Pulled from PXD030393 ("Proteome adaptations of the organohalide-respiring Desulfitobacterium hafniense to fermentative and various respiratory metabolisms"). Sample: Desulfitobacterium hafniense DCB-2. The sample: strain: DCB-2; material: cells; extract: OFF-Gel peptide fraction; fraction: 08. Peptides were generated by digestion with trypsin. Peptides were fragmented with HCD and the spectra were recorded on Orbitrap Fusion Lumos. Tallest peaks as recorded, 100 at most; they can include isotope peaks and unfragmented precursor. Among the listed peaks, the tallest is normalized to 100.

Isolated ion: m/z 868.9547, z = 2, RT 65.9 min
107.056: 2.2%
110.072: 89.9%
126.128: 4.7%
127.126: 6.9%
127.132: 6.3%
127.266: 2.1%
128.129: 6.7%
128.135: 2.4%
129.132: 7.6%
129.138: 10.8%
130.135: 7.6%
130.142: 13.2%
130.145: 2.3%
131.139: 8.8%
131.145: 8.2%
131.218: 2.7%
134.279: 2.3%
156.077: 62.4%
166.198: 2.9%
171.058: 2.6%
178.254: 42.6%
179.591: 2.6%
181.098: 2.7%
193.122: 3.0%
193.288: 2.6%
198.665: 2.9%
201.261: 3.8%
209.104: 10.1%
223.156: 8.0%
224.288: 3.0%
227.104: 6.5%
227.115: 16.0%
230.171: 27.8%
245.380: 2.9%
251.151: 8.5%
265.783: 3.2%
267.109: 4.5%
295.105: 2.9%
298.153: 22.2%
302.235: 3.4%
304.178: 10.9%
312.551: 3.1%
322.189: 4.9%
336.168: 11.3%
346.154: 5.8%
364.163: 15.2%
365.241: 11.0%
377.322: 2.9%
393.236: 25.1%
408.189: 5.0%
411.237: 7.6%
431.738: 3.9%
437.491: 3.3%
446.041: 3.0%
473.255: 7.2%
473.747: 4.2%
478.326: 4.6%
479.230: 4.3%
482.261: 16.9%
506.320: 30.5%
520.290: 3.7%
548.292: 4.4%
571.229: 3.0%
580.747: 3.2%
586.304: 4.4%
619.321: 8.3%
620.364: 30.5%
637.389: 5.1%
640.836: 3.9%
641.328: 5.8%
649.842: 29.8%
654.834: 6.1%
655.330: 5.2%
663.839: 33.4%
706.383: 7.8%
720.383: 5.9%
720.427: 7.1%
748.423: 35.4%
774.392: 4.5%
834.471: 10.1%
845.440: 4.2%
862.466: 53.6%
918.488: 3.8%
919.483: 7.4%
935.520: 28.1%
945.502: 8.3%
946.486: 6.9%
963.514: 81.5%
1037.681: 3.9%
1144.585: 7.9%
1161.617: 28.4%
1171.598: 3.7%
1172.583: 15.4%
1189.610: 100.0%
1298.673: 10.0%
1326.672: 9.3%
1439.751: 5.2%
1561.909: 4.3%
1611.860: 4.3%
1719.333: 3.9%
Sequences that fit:
- (tmt)-YLNQNTPEHLAAH	high
Mods: a TMT 6/10/11-plex tag on the N-terminus
Precursor error: +6.0 ppm
Explained intensity: 78%
Backbone bonds with an ion: 11 of 12
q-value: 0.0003
Protein: 3-isopropylmalate dehydratase small subunit (leuD, B8FUA0)
Species: Desulfitobacterium hafniense
Assignments:
mz,ion
110.072,immonium H
126.128,reporter ion
127.126,reporter ion
127.132,reporter ion
128.129,reporter ion
128.135,reporter ion
129.132,reporter ion
129.138,reporter ion
130.135,reporter ion
130.142,reporter ion
130.145,reporter ion
131.139,reporter ion
131.145,reporter ion
156.077,y1
209.104,y2-H2O
223.156,internal HL-CO
227.104,internal PE
227.115,y2
230.171,tag ion
251.151,internal HL
267.109,internal EH
298.153,y3
322.189,internal HLA
346.154,internal PEH-H2O
364.163,internal PEH
365.241,a1
393.236,b1
411.237,y4
478.326,a2
506.320,b2
548.292,y5
619.321,internal PEHLAA
620.364,b3
654.834,b9-H2O²⁺
663.839,b9²⁺
720.383,b10²⁺
720.427,a4
748.423,b4
774.392,y7
834.471,a5
845.440,b5-NH3
862.466,b5
935.520,a6
945.502,b6-H2O
946.486,b6-NH3
963.514,b6
1161.617,a8
1171.598,b8-H2O
1172.583,b8-NH3
1189.610,b8
1298.673,a9
1326.672,b9
1439.751,b10